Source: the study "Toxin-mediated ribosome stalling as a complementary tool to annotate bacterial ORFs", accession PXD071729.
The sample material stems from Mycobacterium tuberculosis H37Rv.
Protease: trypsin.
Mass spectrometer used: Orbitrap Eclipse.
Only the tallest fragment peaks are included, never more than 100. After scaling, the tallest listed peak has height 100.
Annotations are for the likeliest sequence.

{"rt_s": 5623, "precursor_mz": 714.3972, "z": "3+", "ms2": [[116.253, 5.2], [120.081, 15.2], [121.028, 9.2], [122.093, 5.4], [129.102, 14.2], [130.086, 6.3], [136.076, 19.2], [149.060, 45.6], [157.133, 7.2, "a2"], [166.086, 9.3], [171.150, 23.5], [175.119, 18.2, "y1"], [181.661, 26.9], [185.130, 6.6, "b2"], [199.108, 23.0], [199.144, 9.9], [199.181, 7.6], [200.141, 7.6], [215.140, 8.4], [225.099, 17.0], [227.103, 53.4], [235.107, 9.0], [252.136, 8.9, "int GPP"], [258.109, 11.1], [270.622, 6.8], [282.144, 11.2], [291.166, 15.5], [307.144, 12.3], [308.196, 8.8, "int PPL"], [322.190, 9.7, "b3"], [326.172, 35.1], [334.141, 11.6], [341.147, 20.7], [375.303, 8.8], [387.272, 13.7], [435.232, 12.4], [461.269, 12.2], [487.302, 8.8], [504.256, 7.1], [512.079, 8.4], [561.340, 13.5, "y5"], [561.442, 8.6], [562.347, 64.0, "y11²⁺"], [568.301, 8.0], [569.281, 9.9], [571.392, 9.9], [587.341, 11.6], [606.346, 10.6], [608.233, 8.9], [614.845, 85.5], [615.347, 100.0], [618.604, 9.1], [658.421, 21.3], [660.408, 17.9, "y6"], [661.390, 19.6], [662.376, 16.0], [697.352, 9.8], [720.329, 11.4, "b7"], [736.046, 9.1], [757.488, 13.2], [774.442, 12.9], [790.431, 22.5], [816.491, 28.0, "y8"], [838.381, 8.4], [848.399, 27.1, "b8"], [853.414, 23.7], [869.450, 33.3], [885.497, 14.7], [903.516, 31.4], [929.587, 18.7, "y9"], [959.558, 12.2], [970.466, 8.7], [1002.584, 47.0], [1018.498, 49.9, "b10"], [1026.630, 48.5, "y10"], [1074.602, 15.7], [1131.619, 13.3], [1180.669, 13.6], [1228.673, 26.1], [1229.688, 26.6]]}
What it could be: {"LAHPDDAQLGPPLGVVVTSVR": "confident"}
Modified residues: none | Precursor mass error: +2.7 ppm | Matched intensity: 22% | Bond coverage: 11 of 20 | From protein: Transcription-repair-coupling factor (mfd, P9WMQ5) | Taxon: Mycobacterium tuberculosis | Neutral mass: 2140.170 Da | Stretches of unproven order: L1-A2, P4-A7, L9-G10, G14-V15, V17-V20
Another precursor seems to contribute: VVPEVLETVGLSGK (2+, m/z 713.91): b2 199.144, y3 291.166, y7 661.390, y8 790.431, y9 903.516, y10 1002.584